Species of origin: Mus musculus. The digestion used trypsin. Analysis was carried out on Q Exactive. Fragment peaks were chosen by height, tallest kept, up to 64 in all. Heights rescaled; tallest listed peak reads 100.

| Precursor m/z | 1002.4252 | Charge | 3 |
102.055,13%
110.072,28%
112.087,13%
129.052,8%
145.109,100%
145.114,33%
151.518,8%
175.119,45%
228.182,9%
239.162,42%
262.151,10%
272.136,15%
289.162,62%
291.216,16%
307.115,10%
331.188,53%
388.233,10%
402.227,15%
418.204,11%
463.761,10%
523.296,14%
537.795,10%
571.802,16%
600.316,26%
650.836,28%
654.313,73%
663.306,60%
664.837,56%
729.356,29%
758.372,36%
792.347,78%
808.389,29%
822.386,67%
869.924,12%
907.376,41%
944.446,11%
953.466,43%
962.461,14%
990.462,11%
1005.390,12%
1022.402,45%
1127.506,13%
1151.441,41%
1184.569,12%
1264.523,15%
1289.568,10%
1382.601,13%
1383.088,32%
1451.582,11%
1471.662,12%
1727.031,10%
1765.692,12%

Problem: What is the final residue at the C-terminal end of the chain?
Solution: Arginine, symbol R.

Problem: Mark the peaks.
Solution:
175.119	y1
289.162	y2
418.204	y3
663.306	y6
792.347	y7
907.376	y8
1022.402	y9
1151.441	y10
1264.523	y11
1765.692	y16
331.188	b1
402.227	b2
654.313	b4
463.761	b5^2
272.136	y2-17
1005.390	y9-17
1127.506	y19-98^2
571.802	b7-98^2
600.316	b8-98^2
664.837	b9-98^2
729.356	b10-98^2
822.386	b12-98^2
388.233	int(DK(itraq4))
102.055	E immonium
110.072	H immonium
112.087	R-17 immonium
145.109	intact tag

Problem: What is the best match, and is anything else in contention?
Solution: (itraq4)-WAHDK(itraq4)FS(ph)GEEGEIEDDESGTENR
Posterior probability: 99%

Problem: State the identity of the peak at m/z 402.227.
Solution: That's b2 at m/z 402.227, in other words the first 2 residues (WA), charge 1+.

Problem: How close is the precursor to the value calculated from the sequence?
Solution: Compared with the calculated m/z (1002.4274), the error amounts to -2.2 ppm.

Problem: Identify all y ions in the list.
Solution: y1, y2, y3, y6, y7, y8, y9, y10, y11 and y16.